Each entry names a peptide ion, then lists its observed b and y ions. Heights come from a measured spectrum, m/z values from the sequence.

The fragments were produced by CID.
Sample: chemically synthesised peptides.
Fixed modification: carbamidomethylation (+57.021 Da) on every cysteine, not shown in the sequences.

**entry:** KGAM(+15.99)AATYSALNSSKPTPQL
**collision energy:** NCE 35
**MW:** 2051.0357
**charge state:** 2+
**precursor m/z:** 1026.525
        mz  Abundance        ion
================================
   357.213        100        y_3
   404.196          3        b_4
   458.261          9        y_4
   475.233          6        b_5
   541.271          1     b_11++
   546.270         17        b_6
   555.314         88        y_5
   578.322          1     y_11++
   598.292          6     b_12++
   647.318         12        b_7
   683.409         33        y_6
   685.324          5     b_14++
   703.370          2     y_13++
   749.372          5     b_15++
   770.441         27        y_7
   789.412          8     y_15++
   810.381         27        b_8
   857.473         35        y_8
   897.413         29        b_9
   898.448         21     y_17++
   933.967         10     y_18++
   960.978          6     b_19++
   962.478         29     y_19++
   968.451         20       b_10
   971.516         58        y_9
  1081.535         31       b_11
  1084.600         29       y_10
  1155.637         25       y_11
  1195.578         21       b_12
  1242.669         45       y_12
  1282.610         14       b_13
  1369.642         16       b_14
  1405.732         22       y_13
  1497.737         67       b_15
  1506.780         16       y_14
  1577.817          6       y_15
  1648.854          4       y_16
  1695.837         12       b_17
  1792.890          1       b_18
  1795.890          1       y_17
  1923.948          1       y_19

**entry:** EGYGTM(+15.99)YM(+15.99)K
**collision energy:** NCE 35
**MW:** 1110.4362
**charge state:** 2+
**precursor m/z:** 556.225
        mz  Abundance        ion
================================
   187.071          3        b_2
   294.148         22        y_2
   302.627          1      y_4++
   350.135          7        b_3
   353.151          2      y_5++
   381.662         14      y_6++
   407.156          2        b_4
   457.212         48        y_3
   463.193         84      y_7++
   508.204          2        b_5
   604.247         75        y_4
   655.239          3        b_6
   705.295         44        y_5
   762.316        100        y_6
   818.303          2        b_7
   925.379          8        y_7
   965.338          9        b_8
   982.401          1        y_8

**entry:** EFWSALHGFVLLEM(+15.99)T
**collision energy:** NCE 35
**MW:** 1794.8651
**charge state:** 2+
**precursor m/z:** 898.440
        mz  Abundance        ion
================================
   267.101          8        y_2
   277.118          2        b_2
   396.144         32        y_3
   436.208          1      b_7++
   463.198          2        b_3
   509.228         36        y_4
   538.253          1      b_9++
   550.230          1        b_4
   587.788          2     b_10++
   588.310          1     y_10++
   621.267          3        b_5
   622.312         51        y_5
   644.330          6     b_11++
   667.345          1     y_12++
   700.872          4     b_12++
   721.380         18        y_6
   734.351         11        b_6
   760.384         11     y_13++
   765.393         18     b_13++
   838.911         53     b_14++
   868.448          3        y_7
   871.410          8        b_7
   925.470          3        y_8
   928.431          2        b_8
  1062.529          7        y_9
  1075.500         32        b_9
  1174.568        100       b_10
  1175.613         90       y_10
  1246.650          3       y_11
  1287.652         92       b_11
  1333.682          5       y_12
  1400.736         96       b_12
  1519.761          1       y_13
  1529.779         39       b_13
  1676.814          1       b_14

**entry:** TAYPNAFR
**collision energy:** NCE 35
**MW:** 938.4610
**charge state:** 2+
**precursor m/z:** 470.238
        mz  Abundance        ion
================================
   173.092         14        b_2
   175.119          1        y_1
   254.137          1      y_4++
   302.664          3      y_5++
   322.187          1        y_2
   336.155         39        b_3
   384.195         89      y_6++
   393.224          1        y_3
   419.714          1      y_7++
   433.208          1        b_4
   507.267          1        y_4
   547.251          1        b_5
   604.320        100        y_5
   618.288          1        b_6
   765.357          1        b_7
   767.383         55        y_6
   838.421          1        y_7

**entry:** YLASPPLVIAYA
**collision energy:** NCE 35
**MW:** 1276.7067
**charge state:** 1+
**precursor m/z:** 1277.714
        mz  Abundance        ion
================================
   532.277          1        b_5
   629.329          3        b_6
   742.413          5        b_7
   746.445          3        y_7
   841.482         56        b_8
   843.497        100        y_8
   930.529         22        y_9
   954.566         48        b_9
  1001.567         10       y_10
  1025.603         57       b_10
  1114.651          1       y_11
  1188.666         56       b_11

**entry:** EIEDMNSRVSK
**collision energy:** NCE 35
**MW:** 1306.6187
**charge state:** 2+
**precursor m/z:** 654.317
        mz  Abundance        ion
================================
   234.145         28        y_2
   243.134         11        b_2
   333.213         19        y_3
   345.698          1      y_6++
   372.177          5        b_3
   411.219         52      y_7++
   468.732         69      y_8++
   487.203         19        b_4
   488.214          8      b_8++
   489.314         16        y_4
   533.253         80      y_9++
   537.748          2      b_9++
   576.346         34        y_5
   581.264          3     b_10++
   589.795         83     y_10++
   618.244          5        b_5
   690.389         67        y_6
   732.287          6        b_6
   819.319          2        b_7
   821.430        100        y_7
   936.457         77        y_8
   975.420         27        b_8
  1065.499         69        y_9
  1074.488         52        b_9
  1161.521         62       b_10
  1178.583          5       y_10

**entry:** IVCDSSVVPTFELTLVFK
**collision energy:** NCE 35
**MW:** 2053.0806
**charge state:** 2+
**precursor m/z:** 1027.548
        mz  Abundance        ion
================================
   294.181          1        y_2
   373.190          2        b_3
   393.250          3        y_3
   488.217          4        b_4
   506.334          1        y_4
   549.316          3      y_9++
   575.249          4        b_5
   597.842          2     y_10++
   607.381          3        y_5
   647.376          1     y_11++
   662.281          4        b_6
   696.911          1     y_12++
   720.465          3        y_6
   740.427          3     y_13++
   761.350         17        b_7
   841.456          2     y_15++
   849.508          5        y_7
   860.418         37        b_8
   921.471          4     y_16++
   957.471          8        b_9
   971.006          3     y_17++
   996.576         56        y_8
  1058.519          2       b_10
  1097.624          2        y_9
  1194.677        100       y_10
  1205.587          3       b_11
  1293.745         46       y_11
  1334.630          2       b_12
  1392.814          6       y_12
  1447.714          2       b_13
  1479.846          6       y_13
  1548.761          1       b_14
  1566.878          2       y_14
  1661.845          2       b_15
  1681.905          2       y_15
  1760.914          2       b_16

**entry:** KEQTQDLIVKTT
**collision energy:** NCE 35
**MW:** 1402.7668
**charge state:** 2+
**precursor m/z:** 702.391
        mz  Abundance        ion
================================
   221.113          2        y_2
   258.145          2        b_2
   349.208         20        y_3
   365.672          1      b_6++
   386.203          2        b_3
   395.239          1      y_7++
   422.214          1      b_7++
   448.277         14        y_4
   459.269          1      y_8++
   478.756          2      b_8++
   487.251          1        b_4
   528.290          2      b_9++
   561.361          4        y_5
   592.338          6     b_10++
   615.310          4        b_5
   638.343          3     y_11++
   642.862         76     b_11++
   674.445         16        y_6
   730.337         22        b_6
   789.472          5        y_7
   843.421         14        b_7
   917.530          1        y_8
   956.505         60        b_8
  1018.578          5        y_9
  1055.573        100        b_9
  1146.636          4       y_10
  1183.668         25       b_10
  1275.679         12       y_11
  1284.716          1       b_11

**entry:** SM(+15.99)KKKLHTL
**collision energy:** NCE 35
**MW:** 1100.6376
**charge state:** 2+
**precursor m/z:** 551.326
        mz  Abundance        ion
================================
   233.150         14        y_2
   235.075         20        b_2
   363.170          9        b_3
   370.208         20        y_3
   370.245         20      y_6++
   434.292         11      y_7++
   435.255        100      b_7++
   483.293          8        y_4
   485.779         94      b_8++
   491.265          6        b_4
   507.810          6      y_8++
   611.388         23        y_5
   619.360         11        b_5
   732.444         11        b_6
   739.482         28        y_6
   867.577         19        y_7
   869.503         13        b_7